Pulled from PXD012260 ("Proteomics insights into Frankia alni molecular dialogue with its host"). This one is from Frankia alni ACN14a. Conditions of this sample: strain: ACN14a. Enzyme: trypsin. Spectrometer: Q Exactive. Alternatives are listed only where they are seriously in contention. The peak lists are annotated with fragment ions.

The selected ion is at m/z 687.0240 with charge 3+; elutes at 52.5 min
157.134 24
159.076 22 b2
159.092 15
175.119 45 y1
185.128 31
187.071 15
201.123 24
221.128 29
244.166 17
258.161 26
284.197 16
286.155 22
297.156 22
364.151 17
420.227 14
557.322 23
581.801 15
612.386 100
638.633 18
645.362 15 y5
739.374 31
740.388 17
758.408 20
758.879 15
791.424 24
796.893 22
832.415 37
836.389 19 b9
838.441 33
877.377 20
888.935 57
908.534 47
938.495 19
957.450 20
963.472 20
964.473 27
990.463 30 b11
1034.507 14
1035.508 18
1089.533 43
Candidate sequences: {"GTHPAGSVEPGPDVLLDELR": "70%", "TATNAYGVLSGDPAQPLLNR isolated at M+1": "5%"}
Neutral mass: 2058.050 Da